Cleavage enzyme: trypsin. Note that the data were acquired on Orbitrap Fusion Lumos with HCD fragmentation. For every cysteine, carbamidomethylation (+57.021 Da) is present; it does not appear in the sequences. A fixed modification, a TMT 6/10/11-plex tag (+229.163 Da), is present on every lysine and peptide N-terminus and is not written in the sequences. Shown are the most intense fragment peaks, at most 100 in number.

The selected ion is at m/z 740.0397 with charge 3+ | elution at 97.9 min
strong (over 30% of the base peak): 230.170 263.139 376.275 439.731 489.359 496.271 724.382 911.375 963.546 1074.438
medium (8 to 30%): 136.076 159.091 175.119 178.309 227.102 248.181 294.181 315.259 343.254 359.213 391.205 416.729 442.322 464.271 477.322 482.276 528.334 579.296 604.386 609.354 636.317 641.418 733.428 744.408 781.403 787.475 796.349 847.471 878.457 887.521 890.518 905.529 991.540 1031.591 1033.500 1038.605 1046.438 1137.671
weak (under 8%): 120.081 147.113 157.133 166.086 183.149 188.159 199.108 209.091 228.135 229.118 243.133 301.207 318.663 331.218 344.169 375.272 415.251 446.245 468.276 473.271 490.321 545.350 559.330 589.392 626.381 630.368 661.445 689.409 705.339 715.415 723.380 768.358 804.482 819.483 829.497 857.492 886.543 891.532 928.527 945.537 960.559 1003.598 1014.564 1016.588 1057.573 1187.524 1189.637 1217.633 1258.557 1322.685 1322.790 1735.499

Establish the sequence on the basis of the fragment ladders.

The uncharged mass of the precursor at m/z 740.0397 (3+) is 2217.097 Da.

y series read C-terminus first; origin at water plus a proton (19.018):
y1 376.275: +357.257 = K(+229.16)
y2 489.359: +113.084 = L/I
y3 604.386: +115.027 = D
y4 733.428: +129.042 = E
y5 847.471: +114.043 = N
y6 960.559: +113.088 = L/I
y7 1031.591: +71.032 = A
Mass difference, last y ion to MH+: 1186.51 = an unread stretch

b ions in order from the N-terminus, measured from a proton (1.007):
b1 301.207: +300.200 = A with the terminal +229.16
b2 464.271: +163.064 = Y
b3 579.296: +115.025 = D
b4 636.317: +57.021 = G
b5 796.349: +160.032 = C(+57.02)
b6 911.375: +115.026 = D
b7 1074.438: +163.063 = Y
b8 1187.524: +113.086 = L/I
b9 1258.557: +71.033 = A

The matching sequence is AYDGCDYIALNEDLK, which has a calculated mass of 2217.103 Da. Note that the steps do not separate L from I.

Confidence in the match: high
Annotated peaks:
- 136.076: Y immonium
- 230.170: intact tag
- 294.181: y3-NH3++
- 301.207: b1+
- 376.275: y1+
- 464.271: b2+
- 489.359: y2+
- 579.296: b3+
- 604.386: y3+
- 636.317: b4+
- 715.415: y4-H2O+
- 733.428: y4+
- 768.358: a5+
- 796.349: b5+
- 847.471: y5+
- 911.375: b6+
- 960.559: y6+
- 1014.564: y7-NH3+
- 1031.591: y7+
- 1046.438: a7+
- 1074.438: b7+
- 1187.524: b8+
- 1258.557: b9+